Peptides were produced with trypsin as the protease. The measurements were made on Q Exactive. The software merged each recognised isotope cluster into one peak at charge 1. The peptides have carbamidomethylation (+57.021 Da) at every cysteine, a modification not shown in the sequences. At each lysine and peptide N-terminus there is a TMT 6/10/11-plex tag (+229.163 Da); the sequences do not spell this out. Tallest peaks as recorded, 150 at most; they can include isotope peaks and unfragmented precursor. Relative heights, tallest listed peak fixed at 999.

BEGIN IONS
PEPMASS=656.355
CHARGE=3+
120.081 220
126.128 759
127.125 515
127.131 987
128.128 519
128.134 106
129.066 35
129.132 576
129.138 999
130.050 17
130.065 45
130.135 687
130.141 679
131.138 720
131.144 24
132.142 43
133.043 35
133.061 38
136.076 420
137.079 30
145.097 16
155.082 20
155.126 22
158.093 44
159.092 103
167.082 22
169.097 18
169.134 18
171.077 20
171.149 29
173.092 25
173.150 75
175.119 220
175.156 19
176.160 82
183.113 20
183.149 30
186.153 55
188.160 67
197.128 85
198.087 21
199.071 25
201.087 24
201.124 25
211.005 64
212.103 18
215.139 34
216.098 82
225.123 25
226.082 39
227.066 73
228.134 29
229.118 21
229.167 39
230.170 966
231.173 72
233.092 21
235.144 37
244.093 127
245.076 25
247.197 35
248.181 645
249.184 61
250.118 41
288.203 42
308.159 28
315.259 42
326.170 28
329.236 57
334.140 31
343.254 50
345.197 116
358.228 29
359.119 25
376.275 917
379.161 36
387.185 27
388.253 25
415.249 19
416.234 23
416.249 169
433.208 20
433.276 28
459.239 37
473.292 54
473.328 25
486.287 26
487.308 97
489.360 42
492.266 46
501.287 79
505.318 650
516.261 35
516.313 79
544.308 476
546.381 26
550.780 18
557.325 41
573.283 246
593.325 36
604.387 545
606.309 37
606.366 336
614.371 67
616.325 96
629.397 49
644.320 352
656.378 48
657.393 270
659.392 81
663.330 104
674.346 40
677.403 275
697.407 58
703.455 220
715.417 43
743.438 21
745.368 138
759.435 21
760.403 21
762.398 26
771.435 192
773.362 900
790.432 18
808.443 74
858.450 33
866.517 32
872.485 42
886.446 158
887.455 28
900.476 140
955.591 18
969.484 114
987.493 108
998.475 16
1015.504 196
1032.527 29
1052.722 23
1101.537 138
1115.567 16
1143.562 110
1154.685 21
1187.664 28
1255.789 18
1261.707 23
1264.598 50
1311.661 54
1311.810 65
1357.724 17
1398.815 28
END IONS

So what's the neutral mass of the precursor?
1966.043 Da, the result of (m/z minus 1.00728) times 3.

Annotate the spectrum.
ion	m/z
y1	376.275
y2	505.318
y3	604.387
y4	703.455
y5	866.517
b1	345.197
b2	459.239
b3	516.261
b4	573.283
b5	644.320
b6	773.362
b7	886.446
b8	987.493
b9	1101.537
b10	1264.598
y2-H2O	487.308
b8-H2O	969.484
a5	616.325
a6	745.368
a7	858.450
internal GA	129.066
internal AE-CO	173.092
internal IT-H2O	197.128
internal TN-H2O	198.087
internal AE	201.087
internal VE-CO	201.124
internal IT	215.139
internal TN	216.098
internal VE	229.118
internal TNY	379.161
immonium Y	136.076
tag ion	230.170
tag reporter	126.128
tag reporter	127.125
tag reporter	127.131
tag reporter	128.128
tag reporter	128.134
tag reporter	129.132
tag reporter	129.138
tag reporter	130.135
tag reporter	130.141
tag reporter	131.138
tag reporter	131.144
tag reporter M+1	132.142
immonium Y M+1	137.079
tag ion M+1	231.173
b7 M+1	887.455

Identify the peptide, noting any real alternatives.
DNGGAEITNYVVEK 99%